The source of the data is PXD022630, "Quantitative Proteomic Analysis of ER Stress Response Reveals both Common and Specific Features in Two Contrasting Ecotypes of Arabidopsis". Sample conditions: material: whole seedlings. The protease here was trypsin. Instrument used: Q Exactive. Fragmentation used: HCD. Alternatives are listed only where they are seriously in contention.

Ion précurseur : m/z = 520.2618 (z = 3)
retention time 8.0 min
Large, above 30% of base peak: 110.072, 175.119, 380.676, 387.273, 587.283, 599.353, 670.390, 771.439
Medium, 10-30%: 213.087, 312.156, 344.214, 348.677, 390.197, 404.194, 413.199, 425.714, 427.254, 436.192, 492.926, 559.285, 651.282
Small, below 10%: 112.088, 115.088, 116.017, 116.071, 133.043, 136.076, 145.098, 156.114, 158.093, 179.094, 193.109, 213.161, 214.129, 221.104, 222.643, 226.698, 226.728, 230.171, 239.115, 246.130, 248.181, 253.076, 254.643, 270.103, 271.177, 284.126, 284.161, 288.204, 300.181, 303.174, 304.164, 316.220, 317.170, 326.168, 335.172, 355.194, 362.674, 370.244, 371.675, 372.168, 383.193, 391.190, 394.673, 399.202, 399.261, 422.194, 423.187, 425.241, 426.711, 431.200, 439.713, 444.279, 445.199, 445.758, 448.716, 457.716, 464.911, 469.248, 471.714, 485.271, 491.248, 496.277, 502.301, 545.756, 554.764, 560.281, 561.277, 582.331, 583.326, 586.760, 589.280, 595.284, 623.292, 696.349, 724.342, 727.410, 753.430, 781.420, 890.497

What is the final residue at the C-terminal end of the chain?
Arginine, i.e. R.

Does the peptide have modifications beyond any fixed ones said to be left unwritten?
Yes. What should be reported: a TMT 6/10/11-plex tag on the N-terminus, oxidation on M2 and carbamidomethylation on C3.

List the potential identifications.
[+229.1629]-NM[+15.9949]C[+57.0215]HTAPDVLR, 90%

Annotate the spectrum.
- 110.07: imm. H
- 112.09: imm. R-NH3
- 133.04: imm. C(cam)
- 158.09: y1-NH3
- 175.12: y1
- 213.09: internal PD
- 213.16: internal VL
- 221.10: internal HT-H2O
- 230.17: tag ion
- 239.12: internal HT
- 271.18: y2-NH3
- 284.13: internal APD
- 288.20: y2
- 300.18: y5++
- 312.16: internal PDV
- 316.22: a1
- 344.21: b1
- 370.24: y3-NH3
- 383.19: internal APDV
- 387.27: y3
- 394.67: b4++
- 425.24: internal PDVL
- 427.25: b2-CH4SO
- 436.19: b5-H2O++
- 445.20: b5++
- 471.71: b6-H2O++
- 485.27: y4-NH3
- 491.25: b2
- 502.30: y4
- 582.33: y5-NH3
- 583.33: y5-NH3 isotope
- 586.76: b8++
- 587.28: b3-CH4SO
- 599.35: y5
- 623.29: a3
- 651.28: b3
- 670.39: y6
- 724.34: b4-CH4SO
- 753.43: y7-H2O
- 771.44: y7

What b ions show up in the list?
b1, b2, b3, b4, b5 and b8.

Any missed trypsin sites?
The peptide contains none.

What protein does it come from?
Uroporphyrinogen decarboxylase 1, chloroplastic (HEME1, Q93ZB6), residues 221 to 231 (other genes whose proteins hold it: 3).

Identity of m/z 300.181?
m/z 300.181 represents y5++, namely the last 5 residues (PDVLR), charge 2+.